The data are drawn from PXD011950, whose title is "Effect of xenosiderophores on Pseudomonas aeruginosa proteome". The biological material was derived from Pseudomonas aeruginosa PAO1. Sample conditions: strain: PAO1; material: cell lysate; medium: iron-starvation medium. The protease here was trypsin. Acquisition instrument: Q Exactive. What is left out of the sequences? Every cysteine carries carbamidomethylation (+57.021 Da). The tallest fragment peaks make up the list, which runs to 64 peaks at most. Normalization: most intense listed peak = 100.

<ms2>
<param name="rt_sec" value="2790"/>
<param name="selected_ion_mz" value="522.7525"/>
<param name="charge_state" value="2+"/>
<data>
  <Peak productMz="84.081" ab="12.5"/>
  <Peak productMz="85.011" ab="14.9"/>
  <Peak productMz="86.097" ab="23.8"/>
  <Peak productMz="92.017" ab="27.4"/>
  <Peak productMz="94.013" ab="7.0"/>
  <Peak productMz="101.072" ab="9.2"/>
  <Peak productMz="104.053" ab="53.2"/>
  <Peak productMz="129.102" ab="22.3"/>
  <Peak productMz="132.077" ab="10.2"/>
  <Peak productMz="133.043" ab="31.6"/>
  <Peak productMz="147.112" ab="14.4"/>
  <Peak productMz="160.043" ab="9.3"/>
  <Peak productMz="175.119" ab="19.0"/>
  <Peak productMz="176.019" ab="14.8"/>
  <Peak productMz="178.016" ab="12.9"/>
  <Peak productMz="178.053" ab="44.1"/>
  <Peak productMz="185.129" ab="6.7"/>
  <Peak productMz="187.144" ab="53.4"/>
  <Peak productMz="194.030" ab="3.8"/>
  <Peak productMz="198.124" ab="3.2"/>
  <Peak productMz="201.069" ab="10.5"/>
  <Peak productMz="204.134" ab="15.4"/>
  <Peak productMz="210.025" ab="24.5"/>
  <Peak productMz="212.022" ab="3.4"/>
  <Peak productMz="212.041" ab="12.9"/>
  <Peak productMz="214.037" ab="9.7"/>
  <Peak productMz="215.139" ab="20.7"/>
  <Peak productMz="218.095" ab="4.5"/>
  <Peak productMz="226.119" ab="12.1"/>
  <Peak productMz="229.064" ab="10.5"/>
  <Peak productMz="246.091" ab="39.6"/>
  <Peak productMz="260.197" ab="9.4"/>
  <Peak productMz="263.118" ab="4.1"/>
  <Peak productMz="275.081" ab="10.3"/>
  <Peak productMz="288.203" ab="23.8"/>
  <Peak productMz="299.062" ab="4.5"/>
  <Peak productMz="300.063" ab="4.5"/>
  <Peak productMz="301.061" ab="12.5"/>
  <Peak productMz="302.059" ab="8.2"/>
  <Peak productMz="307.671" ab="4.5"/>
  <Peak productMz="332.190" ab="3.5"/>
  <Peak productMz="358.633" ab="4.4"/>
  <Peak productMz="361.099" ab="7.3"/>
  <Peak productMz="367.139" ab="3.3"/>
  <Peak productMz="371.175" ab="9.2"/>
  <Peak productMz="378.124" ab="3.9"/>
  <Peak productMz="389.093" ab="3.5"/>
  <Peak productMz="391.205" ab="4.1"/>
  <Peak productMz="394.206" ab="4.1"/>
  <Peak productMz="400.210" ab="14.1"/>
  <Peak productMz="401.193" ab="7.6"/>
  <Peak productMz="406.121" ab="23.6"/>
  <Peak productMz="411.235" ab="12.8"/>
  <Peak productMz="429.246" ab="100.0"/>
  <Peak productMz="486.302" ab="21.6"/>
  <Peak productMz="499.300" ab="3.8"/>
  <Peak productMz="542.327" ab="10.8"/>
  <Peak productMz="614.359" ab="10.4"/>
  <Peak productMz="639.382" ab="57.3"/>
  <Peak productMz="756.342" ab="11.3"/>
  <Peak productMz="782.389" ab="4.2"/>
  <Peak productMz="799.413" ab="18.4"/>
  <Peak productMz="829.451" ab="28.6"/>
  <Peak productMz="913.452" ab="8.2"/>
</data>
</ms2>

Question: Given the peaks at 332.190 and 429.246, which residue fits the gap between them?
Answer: The residue matching the gap of 97.056 is proline (P), residue mass 97.053.

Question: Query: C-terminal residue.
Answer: Lysine (K).

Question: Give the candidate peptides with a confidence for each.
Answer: MNCPLPQGK
Confidence: firm

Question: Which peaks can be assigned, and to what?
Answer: {"imm. K-NH3": 84.081, "imm. L/I": 86.097, "imm. Q": 101.072, "imm. M": 104.053, "y1-H2O": 129.102, "imm. C(cam)": 133.043, "y1": 147.112, "int. PQ-CO": 198.124, "y2": 204.134, "a2": 218.095, "int. PQ": 226.119, "b2-NH3": 229.064, "b2": 246.091, "int. NC": 275.081, "y3": 332.190, "int. CPL": 371.175, "a3": 378.124, "b3-NH3": 389.093, "y7²⁺": 400.210, "b3": 406.121, "y4-H2O": 411.235, "y4": 429.246, "y5": 542.327, "y6": 639.382, "y7-NH3": 782.389, "y7": 799.413, "y8": 913.452}

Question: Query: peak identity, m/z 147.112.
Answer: The ion y1 accounts for m/z 147.112: the last residue (K), charge 1+.

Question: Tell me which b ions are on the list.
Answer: b2 and b3.

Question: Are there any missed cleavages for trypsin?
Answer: It has none.

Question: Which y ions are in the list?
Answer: y1, y2, y3, y4, y5, y6, y7 and y8.